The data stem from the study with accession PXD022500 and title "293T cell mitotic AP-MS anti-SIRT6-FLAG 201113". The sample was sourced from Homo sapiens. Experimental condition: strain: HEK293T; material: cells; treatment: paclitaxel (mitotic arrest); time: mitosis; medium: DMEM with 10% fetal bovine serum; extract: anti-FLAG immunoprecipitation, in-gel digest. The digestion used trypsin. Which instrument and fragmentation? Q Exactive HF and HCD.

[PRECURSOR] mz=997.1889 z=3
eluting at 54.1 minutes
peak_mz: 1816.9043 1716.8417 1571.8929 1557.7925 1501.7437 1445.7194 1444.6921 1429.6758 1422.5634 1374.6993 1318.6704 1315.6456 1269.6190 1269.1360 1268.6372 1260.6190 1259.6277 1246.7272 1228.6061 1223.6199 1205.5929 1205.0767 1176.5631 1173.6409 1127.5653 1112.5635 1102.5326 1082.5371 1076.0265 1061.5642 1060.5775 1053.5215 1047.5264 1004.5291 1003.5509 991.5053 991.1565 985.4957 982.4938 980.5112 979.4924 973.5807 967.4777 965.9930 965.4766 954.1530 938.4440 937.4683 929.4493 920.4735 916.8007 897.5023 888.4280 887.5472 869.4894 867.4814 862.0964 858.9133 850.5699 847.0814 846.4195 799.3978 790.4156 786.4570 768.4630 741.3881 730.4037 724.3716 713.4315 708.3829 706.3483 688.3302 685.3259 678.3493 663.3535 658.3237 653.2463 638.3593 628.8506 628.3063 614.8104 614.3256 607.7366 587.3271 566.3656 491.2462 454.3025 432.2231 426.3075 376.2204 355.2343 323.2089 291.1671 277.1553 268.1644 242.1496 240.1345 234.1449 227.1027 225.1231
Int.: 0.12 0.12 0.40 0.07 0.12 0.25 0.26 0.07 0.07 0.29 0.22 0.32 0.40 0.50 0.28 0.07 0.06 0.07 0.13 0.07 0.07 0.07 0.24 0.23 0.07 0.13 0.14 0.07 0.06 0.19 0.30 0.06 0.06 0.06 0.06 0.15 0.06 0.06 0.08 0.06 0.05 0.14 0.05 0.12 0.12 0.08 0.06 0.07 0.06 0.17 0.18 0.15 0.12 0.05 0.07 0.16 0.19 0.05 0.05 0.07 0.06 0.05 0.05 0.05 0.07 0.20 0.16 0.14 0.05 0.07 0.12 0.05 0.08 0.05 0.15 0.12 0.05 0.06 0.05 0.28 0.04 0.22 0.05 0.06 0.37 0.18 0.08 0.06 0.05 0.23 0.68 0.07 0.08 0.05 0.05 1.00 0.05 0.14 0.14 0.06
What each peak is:
- y2 +SK, 234.1449
- y4 +AA, 376.2204
- y5 +D, 491.2462
- y6 +H, 628.3063
- y7 +L, 741.3881
- y8 +K, 869.4894
- y10 +EE, 1127.5653
- y11 +T, 1228.6061
- y11++, 614.8104
- y12 +S, 1315.6456
- y12++, 658.3237
- y13 +E, 1444.6921
- y14 +L, 1557.7925
- y17 +TSA, 1816.9043
- y18++ +I, 965.4766
- y22++, 1268.6372
- y24++ +LV, 1374.6993
- y24+++, 916.8007
- b2 +LQ, 242.1496
- b3 +L, 355.2343
- b4 +V, 454.3025
- b6 +K[+57.0215]E, 768.4630
- b7 +E, 897.5023
- b8 +Y, 1060.5775
- b9 +I, 1173.6409
- b9++, 587.3271
- y7-NH3, 724.3716
- y9-H2O, 980.5112
- y20-H2O++, 1102.5326
- y22-H2O++, 1259.6277
- b2-NH3, 225.1231
- b10-H2O++, 628.8506
- b12-NH3++, 708.3829
- a4, 426.3075
- parent-NH3+++, 991.5053
- internal YI, 277.1553
- y22++ M+1, 1269.1360
Candidate: LQLVK[+57.0215]EEYITSALESTEEKLHDAASK
Estimated confidence: 0.45
Next best: LQLVKE[+57.0215]EYITSALESTEEKLHDAASK, probability 0.25; anything else, probability 0.30
Too few site-determining ions to place the modification firmly.